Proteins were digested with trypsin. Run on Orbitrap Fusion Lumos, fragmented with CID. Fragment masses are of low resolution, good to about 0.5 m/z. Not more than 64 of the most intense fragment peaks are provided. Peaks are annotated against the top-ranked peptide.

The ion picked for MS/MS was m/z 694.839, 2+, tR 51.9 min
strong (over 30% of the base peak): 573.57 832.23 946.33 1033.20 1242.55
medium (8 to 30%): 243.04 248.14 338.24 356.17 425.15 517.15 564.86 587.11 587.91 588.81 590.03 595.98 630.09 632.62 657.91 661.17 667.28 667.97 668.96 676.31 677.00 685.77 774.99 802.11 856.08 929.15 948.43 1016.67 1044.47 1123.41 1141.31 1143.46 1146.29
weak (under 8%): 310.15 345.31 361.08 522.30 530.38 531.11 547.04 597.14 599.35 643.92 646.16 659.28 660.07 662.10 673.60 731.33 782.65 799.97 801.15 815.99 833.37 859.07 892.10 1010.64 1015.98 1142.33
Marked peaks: 248.14 [y2] | 361.08 [y3] | 547.04 [y5] | 774.99 [y6] | 832.23 [y7] | 946.33 [y8] | 1033.20 [y9] | 517.15 [y9²⁺] | 1146.29 [y10] | 573.57 [y10²⁺] | 630.09 [y11²⁺] | 243.04 [b2] | 356.17 [b3] | 1141.31 [b10] | 1242.55 [b11] | 338.24 [b3-H2O] | 425.15 [b4-H2O] | 1123.41 [b10-H2O] | 685.77 [precursor-H2O²⁺] | 833.37 [y7 isotope] | 1142.33 [b10 isotope]
ID: ELISNGC[Nethylmaleimide]DAITK - very strong
Molecular formula: C58H97N15O22S
Intensity explained: 54%
Cleavages seen: 10 of 11
Order not shown by the fragments: D8-A9